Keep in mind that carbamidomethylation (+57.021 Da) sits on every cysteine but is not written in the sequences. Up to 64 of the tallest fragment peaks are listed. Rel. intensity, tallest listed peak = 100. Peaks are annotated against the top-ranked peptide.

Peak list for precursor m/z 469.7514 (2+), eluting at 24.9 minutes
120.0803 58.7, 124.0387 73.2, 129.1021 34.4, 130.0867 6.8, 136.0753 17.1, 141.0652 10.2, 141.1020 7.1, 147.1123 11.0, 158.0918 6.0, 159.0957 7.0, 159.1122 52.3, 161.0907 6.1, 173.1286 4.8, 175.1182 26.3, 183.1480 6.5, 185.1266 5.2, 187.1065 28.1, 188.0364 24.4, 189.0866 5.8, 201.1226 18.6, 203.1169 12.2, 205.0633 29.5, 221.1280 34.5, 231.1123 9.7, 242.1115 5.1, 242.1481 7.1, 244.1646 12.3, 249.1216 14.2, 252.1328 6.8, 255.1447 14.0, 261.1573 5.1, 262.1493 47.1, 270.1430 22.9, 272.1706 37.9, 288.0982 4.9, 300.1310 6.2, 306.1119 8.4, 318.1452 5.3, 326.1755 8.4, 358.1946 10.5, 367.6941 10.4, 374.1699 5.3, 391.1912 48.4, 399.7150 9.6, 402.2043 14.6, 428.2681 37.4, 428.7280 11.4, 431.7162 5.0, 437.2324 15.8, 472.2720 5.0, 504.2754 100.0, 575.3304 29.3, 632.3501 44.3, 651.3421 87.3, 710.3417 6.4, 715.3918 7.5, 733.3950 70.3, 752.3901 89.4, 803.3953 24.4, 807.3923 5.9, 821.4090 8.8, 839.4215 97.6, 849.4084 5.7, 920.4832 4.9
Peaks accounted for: {"y1 +R": 175.1182, "y2 +S": 262.1493, "y3 +E": 391.1912, "y4 +I": 504.2754, "y5 +F": 651.3421, "y5^2+": 326.1755, "y6 +T": 752.3901, "y7 +S": 839.4215, "b2 +VS": 187.1065, "y1-NH3": 158.0918, "y6-H2O^2+": 367.6941, "y7-H2O": 821.4090, "b3-H2O": 270.1430, "a2": 159.1122, "internal ST-CO": 161.0907, "internal ST": 189.0866, "internal TF-CO": 221.1280, "internal TF-H2O": 231.1123, "internal TF": 249.1216, "internal FI": 261.1573, "imm. F": 120.0803}
Rank 1: VSTFIESR
Estimated probability: 0.99
PTMs: none
Elemental formula: C41H67N11O14
Monoisotopic mass: 937.4869 Da
Backbone bonds with an ion: 7 of 7
Species: Caenorhabditis elegans
Neutral mass: 937.488 Da
Order not shown by the fragments: none

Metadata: Sample origin: Caenorhabditis elegans. Cleaved with trypsin. Spectra were recorded on Orbitrap Exploris 480 using HCD fragmentation.